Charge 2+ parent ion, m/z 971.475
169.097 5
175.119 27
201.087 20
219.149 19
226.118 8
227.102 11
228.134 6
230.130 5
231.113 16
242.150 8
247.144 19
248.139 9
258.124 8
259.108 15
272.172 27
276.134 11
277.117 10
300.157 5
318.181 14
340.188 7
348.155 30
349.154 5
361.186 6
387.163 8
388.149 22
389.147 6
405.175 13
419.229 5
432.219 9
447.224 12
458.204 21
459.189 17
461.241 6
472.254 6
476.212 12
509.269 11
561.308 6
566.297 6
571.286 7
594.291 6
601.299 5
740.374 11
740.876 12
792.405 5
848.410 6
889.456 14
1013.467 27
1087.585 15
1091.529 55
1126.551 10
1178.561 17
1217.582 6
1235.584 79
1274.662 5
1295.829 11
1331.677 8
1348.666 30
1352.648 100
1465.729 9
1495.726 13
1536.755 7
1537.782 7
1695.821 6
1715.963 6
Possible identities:
1. FVAEFIGSPAMNFVAADR (prob. 0.99)
Monoisotopic mass: 1940.9455 Da | Intensity explained: 42% | Protein: Sugar ABC transporter, ATP-binding protein (SPO1835, Q5LSD3) | Residues: 229-246 | Organism: Ruegeria pomeroyi | Observed mass: 1940.935 Da | Residues whose order the peaks leave open: F1-V2, P9-M11, N12-V14, A16-D17
Labelled peaks: 175.119: y1+ +R; 361.186: y3+ +AD; 432.219: y4+ +A; 792.405: y7+ +NFV; 1091.529: y10+ +PAM; 1178.561: y11+ +S; 1235.584: y12+ +G; 1348.666: y13+ +I; 1495.726: y14+ +F; 1695.821: y16+ +AE; 848.410: y16++; 247.144: b2+ +FV; 318.181: b3+ +A; 447.224: b4+ +E; 594.291: b5+ +F; 1217.582: y12-H2O+; 219.149: a2+; 419.229: a4+; 566.297: a5+; 242.150: int VAA; 300.157: int VAE; 348.155: int AEF; 461.241: int AEFI
Probable second peptide in the scan: QFEALPELPWEEAEPR/2 at m/z 970.97, with 272.172: y2+; 276.134: b2+; 405.175: b3+; 472.254: y4+; 476.212: b4+; 1013.467: y8+; 1126.551: y9+; 1352.648: y11+; 1465.729: y12+

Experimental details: The study covers Alteromonas macleodii and Ruegeria pomeroyi DSS-3. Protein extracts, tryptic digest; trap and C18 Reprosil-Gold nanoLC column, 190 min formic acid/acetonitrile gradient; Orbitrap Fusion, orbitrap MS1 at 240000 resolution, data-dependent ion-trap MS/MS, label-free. The sample: strain: DSS-3; material: cells; medium: glucose + acetate. Proteins were subjected to digestion with trypsin. Run on Orbitrap Fusion.